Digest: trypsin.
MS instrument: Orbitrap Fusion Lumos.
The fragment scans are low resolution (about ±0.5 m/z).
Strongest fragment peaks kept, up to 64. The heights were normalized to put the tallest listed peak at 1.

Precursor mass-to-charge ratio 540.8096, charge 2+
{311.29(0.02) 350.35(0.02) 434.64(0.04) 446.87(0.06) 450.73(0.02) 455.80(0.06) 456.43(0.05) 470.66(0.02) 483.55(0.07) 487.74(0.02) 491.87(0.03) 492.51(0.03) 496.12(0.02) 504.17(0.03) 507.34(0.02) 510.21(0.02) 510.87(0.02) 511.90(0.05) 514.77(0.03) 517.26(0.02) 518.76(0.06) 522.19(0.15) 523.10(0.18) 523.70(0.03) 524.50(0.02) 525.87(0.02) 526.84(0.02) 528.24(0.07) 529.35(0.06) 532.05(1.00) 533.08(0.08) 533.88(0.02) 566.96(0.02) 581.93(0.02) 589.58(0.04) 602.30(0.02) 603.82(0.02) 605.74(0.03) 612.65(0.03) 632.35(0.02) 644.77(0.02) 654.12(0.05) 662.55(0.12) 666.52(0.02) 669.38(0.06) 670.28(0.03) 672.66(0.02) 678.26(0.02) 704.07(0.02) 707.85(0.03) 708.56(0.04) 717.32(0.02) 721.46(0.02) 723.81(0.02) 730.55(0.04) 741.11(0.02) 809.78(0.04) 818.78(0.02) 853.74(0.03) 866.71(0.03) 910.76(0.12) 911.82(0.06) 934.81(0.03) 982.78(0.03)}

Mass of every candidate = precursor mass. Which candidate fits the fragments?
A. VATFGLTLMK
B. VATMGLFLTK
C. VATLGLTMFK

A

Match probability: 98%
Marked peaks: 492.51 y4; 662.55 y6; 809.78 y7; 910.76 y8; 589.58 b6; 934.81 b9; 672.66 b7-H2O; 532.05 parent-H2O^2; 911.82 y8 M+1